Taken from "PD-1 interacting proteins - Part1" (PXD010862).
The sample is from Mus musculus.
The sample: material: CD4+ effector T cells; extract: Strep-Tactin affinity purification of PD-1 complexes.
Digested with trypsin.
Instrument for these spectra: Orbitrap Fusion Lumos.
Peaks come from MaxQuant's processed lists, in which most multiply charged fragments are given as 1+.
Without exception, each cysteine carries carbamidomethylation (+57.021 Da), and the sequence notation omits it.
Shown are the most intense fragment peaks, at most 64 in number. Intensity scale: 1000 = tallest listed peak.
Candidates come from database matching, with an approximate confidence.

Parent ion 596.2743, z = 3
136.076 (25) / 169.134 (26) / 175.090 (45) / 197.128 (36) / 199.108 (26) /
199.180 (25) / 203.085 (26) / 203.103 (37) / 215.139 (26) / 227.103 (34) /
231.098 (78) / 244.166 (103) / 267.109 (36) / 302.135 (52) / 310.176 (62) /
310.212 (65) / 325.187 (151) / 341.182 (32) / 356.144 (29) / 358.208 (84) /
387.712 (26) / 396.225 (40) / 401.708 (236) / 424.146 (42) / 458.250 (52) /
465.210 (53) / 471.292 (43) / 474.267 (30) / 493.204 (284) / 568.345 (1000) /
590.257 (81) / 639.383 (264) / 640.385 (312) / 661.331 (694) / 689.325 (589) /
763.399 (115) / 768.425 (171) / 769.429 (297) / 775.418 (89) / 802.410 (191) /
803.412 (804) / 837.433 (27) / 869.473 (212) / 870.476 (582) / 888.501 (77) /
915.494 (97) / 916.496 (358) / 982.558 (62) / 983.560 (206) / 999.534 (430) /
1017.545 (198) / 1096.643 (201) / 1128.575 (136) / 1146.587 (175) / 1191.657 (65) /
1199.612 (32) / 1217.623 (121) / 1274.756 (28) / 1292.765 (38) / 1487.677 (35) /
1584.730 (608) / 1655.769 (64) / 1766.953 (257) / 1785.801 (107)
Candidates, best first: unknown
Precursor neutral mass: 1785.801 Da